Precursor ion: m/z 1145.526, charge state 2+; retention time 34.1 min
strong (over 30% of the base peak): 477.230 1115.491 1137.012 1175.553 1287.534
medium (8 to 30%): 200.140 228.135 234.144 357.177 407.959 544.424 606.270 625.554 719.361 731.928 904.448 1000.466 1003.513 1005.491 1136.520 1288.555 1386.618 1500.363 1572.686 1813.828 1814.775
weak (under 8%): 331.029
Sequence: NLEEQTERN[Deamidated]GDVANLENESK
Est. probability: 0.95
Next best: n/a
Share of listed intensity explained: 83%
Protein: G protein-activated inward rectifier potassium channel 2 (KCNJ6, P48051)
Order taken from the database: N1-L2, E4-R8, G10-D11, A13-N14, N17-E18, S19-K20
Assignments: [(200.140, "a2"), (228.135, "b2"), (234.144, "y2"), (357.177, "b3"), (477.230, "y4"), (606.270, "y5"), (719.361, "y6"), (904.448, "y8"), (1000.466, "b8"), (1003.513, "y9"), (1115.491, "b9"), (1136.520, "parent-18(2+)"), (1137.012, "parent-17(2+)"), (1175.553, "y11"), (1287.534, "b11"), (1386.618, "b12"), (1813.828, "b16")]

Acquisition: Origin (species): Homo sapiens. Proteolysis: trypsin. The method of fragmentation was HCD.